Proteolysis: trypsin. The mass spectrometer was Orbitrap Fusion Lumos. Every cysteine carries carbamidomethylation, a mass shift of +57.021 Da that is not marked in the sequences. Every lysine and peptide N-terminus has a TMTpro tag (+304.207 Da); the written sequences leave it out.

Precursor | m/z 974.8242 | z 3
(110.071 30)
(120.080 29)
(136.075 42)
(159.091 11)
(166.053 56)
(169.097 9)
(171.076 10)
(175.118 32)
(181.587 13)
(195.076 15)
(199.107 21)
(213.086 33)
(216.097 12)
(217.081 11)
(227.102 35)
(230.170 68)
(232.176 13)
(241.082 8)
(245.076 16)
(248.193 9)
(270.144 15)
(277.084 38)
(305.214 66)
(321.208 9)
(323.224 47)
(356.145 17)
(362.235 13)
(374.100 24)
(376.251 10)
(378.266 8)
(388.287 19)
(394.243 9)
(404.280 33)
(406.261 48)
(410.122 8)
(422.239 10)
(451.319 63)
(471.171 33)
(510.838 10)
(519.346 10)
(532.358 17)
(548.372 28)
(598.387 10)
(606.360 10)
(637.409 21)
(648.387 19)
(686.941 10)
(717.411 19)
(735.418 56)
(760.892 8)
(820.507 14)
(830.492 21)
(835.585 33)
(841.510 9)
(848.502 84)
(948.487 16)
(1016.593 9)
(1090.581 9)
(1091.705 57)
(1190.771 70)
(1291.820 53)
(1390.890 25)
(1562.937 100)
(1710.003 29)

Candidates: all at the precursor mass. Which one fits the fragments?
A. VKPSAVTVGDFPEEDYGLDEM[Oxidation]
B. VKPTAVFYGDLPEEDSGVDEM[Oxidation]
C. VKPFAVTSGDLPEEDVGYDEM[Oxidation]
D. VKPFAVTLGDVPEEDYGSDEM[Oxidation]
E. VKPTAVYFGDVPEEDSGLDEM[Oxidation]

A (VKPSAVTVGDFPEEDYGLDEM[Oxidation]).

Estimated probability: 99%
Ions assigned: {"y1": 166.053, "y3": 410.122, "b1": 404.280, "b4 2+": 510.838, "b5": 1091.705, "b6": 1190.771, "b7": 1291.820, "b8": 1390.890, "b10": 1562.937, "b11": 1710.003, "b15 2+": 1090.581, "y2-H2O": 277.084, "b7-H2O 2+": 637.409, "b8-H2O 2+": 686.941, "PEE internal": 356.145, "PEED internal": 471.171, "imm F": 120.080, "imm Y": 136.075, "whole tag": 305.214}